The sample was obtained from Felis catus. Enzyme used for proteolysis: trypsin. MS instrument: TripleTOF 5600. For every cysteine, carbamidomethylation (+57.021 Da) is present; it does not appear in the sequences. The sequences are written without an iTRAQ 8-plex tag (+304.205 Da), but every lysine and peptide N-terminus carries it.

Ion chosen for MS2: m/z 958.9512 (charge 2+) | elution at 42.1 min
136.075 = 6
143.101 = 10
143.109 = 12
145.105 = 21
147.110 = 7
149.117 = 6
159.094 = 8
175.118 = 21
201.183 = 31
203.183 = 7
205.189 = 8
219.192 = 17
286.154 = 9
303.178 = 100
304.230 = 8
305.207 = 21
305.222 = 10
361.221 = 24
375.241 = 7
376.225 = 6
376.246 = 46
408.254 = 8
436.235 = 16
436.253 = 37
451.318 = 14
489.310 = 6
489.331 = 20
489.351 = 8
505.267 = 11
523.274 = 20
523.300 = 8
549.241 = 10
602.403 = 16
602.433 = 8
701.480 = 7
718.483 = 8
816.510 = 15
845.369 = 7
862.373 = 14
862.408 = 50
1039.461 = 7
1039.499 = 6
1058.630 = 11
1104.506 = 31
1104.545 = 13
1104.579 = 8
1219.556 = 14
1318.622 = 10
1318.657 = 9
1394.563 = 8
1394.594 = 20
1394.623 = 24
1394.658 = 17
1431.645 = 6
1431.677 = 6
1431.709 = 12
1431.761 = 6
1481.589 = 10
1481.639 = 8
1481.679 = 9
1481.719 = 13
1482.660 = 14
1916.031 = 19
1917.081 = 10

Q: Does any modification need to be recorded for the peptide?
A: No, there is none to report.

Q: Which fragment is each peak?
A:
ion	m/z
y(1)	175.118
y(2)-NH3	286.154
y(2)	303.178
a(1)	408.254
b(1)	436.253
b(2)-H2O	505.267
y(4)	549.241
y(8)	1039.499
y(11)	1394.623
y(12)	1481.639
b(10)-H2O	1481.679

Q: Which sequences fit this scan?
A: MSPEEFTEIMDQR (confidence 0.99)

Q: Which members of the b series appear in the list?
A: b1.

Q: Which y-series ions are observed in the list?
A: y1, y2, y4, y8, y11 and y12.

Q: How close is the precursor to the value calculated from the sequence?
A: We calculate m/z 958.9554, so the error is -4.4 ppm.